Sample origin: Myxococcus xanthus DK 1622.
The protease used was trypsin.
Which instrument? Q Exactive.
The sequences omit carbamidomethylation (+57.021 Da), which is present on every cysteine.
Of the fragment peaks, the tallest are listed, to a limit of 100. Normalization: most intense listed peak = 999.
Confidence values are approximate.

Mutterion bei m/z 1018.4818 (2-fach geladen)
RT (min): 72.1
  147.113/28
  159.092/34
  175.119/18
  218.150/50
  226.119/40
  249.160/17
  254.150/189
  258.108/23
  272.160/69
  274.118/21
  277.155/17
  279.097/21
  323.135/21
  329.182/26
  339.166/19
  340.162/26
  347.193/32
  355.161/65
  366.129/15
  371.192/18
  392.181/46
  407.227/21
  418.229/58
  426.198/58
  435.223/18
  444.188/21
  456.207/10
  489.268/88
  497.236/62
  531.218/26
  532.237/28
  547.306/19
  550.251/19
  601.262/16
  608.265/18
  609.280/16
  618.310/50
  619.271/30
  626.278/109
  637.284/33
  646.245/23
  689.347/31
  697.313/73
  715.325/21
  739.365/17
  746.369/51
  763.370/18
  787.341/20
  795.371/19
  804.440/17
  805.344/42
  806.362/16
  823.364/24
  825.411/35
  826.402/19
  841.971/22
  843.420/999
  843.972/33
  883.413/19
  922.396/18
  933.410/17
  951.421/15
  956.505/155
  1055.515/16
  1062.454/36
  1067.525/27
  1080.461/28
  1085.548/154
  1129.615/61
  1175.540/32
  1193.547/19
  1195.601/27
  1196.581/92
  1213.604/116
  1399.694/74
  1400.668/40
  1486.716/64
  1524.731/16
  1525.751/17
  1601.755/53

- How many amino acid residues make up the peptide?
  Peptide length = 19 residues.

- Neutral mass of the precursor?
  Taking the proton mass 1.00728 off the m/z and then multiplying by 2 gives 2034.949 Da.

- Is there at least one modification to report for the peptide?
  Modifications to report: none.

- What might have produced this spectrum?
  1) GTLYDSWQEIPGAEAAEAK	99%

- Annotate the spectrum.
  * 843.42 = y9
* 254.15 = b3-H2O
* 956.51 = y10
* 1085.55 = y11
* 1213.60 = y12
* 1196.58 = y12-NH3
* 489.27 = y5
* 1399.69 = y13
* 272.16 = b3
* 355.16 = int. PGAE
* 1486.72 = y14
* 497.24 = int. PGAEAA
* 418.23 = y4
* 426.20 = int. PGAEA
* 1601.76 = y15
* 746.37 = y8
* 218.15 = y2
* 618.31 = y6
* 392.18 = int. LYD
* 805.34 = b7-H2O
* 226.12 = int. PGA
* 1062.45 = b9-H2O
* 825.41 = y9-H2O
* 159.09 = imm(W)
* 637.28 = b6
* 347.19 = y3
* 1175.54 = b10-H2O
* 689.35 = y7
* 619.27 = b6-H2O
* 532.24 = b5-H2O
* 147.11 = y1
* 1080.46 = b9
* 1195.60 = y12-H2O
* 531.22 = int. SWQE
* 329.18 = y3-H2O
* 823.36 = b7
* 258.11 = int. QE
* 407.23 = a4
* 444.19 = int. WQE
* 274.12 = int. SW
* 279.10 = int. YD
* 1193.55 = b10
* 795.37 = a7
* 550.25 = b5
* 435.22 = b4
* 371.19 = int. QEI
* 933.41 = b8-H2O
* 277.16 = int. LY
* 249.16 = int. LY-CO
* 366.13 = int. YDS
* 951.42 = b8

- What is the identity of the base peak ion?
  The m/z 843.420 peak is y9, meaning the last 9 residues (PGAEAAEAK), charge 1+.

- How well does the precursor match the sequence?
  Error in ppm: -2.2 (calculated m/z 1018.4840).

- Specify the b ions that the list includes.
  b3, b4, b5, b6, b7, b8, b9 and b10.